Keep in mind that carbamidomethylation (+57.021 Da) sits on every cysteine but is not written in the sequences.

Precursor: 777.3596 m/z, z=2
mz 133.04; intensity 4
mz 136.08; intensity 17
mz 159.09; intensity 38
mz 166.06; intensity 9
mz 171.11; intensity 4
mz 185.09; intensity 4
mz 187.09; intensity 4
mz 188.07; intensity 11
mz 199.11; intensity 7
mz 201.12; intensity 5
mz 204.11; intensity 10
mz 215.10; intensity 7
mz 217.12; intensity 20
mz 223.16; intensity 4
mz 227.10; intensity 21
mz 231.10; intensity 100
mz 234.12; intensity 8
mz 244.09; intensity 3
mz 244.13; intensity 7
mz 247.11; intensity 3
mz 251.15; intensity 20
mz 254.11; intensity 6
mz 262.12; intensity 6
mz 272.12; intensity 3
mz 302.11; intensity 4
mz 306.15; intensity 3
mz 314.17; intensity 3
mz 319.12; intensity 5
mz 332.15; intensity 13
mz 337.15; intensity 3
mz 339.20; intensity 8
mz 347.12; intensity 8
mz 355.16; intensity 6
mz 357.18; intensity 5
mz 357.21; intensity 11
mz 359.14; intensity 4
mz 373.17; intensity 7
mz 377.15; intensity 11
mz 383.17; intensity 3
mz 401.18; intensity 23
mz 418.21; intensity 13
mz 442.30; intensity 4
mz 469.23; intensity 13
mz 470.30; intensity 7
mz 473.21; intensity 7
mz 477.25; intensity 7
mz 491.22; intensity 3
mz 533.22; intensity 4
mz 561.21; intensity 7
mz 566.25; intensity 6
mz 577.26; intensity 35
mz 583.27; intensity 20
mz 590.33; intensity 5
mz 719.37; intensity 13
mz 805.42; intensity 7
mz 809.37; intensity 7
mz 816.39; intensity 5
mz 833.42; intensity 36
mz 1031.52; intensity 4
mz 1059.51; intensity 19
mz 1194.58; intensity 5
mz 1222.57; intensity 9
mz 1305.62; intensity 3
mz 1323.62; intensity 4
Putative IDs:
#1 IHPEIENPEYTPD - 99%
Formula: C69H100N16O25; Mass error: +0.1 ppm; Matched intensity: 46%; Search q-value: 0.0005; From protein: Calreticulin (crt-1, P27798); Protein's organism: Caenorhabditis elegans; Specificity: one end was not made by the enzyme
Fragment annotation:
231.10 → y2
332.15 → y3
251.15 → b2
477.25 → b4
590.33 → b5
719.37 → b6
833.42 → b7
1059.51 → b9
1222.57 → b10
1323.62 → b11
816.39 → b7-NH3
1305.62 → b11-H2O
223.16 → a2
805.42 → a7
1031.52 → a9
1194.58 → a10
357.18 → int. IEN
469.23 → int. PEIE
491.22 → int. PEYT
583.27 → int. PEIEN
136.08 → Y immonium

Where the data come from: This one is from Caenorhabditis elegans. The sample: strain: syp-4::ha(ie29); gfp::cosa-1(meIs8); genotype: HA-tagged SYP-4, GFP-tagged COSA-1; material: meiotic nuclei from germline; time: young adult (48 hours after L1); medium: peptone-enriched nematode growth medium with E. coli OP50; treatment: bait: anti-HA antibody (SYP-4::HA); extract: anti-HA immunoprecipitation, in-gel digestion. Protein cleavage by chymotrypsin.